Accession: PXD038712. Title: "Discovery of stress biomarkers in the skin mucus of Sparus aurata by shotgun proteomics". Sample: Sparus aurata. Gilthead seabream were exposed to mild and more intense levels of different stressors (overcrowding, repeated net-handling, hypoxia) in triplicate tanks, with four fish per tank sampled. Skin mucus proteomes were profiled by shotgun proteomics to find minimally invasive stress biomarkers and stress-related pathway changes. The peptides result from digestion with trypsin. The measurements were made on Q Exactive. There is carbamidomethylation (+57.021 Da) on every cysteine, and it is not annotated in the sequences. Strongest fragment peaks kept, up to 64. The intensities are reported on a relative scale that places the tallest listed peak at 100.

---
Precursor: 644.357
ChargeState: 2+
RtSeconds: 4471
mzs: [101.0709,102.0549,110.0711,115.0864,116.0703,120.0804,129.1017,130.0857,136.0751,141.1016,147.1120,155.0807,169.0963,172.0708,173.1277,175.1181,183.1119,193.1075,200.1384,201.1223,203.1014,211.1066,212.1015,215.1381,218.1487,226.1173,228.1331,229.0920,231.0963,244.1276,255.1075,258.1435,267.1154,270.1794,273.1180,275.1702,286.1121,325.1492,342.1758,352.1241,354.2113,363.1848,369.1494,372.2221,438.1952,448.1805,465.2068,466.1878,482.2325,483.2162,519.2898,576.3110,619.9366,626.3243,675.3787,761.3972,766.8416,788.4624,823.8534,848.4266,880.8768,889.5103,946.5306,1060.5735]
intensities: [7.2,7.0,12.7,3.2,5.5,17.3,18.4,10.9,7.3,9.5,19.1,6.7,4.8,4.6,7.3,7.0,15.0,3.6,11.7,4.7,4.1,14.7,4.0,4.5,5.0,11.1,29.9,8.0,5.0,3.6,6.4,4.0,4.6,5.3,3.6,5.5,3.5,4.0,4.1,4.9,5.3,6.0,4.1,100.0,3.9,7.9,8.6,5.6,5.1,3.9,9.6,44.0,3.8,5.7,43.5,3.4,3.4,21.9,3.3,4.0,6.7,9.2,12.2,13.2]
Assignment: LNNGTIVGFPGAK
Certainty: 0.99
Mods: none
Formula: C58H94N16O17
Intensity explained: 72%
Bonds covered: 11 of 12
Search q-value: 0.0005
Matched peaks:
m/z 120.0804: F immonium
m/z 129.1017: y_1-H2O
m/z 130.0857: y_1-NH3
m/z 147.1120: y_1
m/z 155.0807: internal PG
m/z 172.0708: internal NG
m/z 200.1384: a_2
m/z 201.1223: y_2-NH3
m/z 211.1066: b_2-NH3
m/z 215.1381: internal TI
m/z 218.1487: y_2
m/z 226.1173: internal PGA
m/z 228.1331: b_2
m/z 229.0920: internal NN
m/z 255.1075: internal NGT-H2O
m/z 258.1435: y_3-NH3
m/z 270.1794: internal IVG
m/z 273.1180: internal NGT
m/z 275.1702: y_3
m/z 286.1121: internal NNG
m/z 325.1492: b_3-NH3
m/z 342.1758: b_3
m/z 354.2113: y_4-H2O
m/z 372.2221: y_4
m/z 482.2325: b_5-H2O
m/z 483.2162: b_5-NH3
m/z 519.2898: y_5
m/z 576.3110: y_6
m/z 675.3787: y_7
m/z 788.4624: y_8
m/z 889.5103: y_9
m/z 946.5306: y_10
m/z 1060.5735: y_11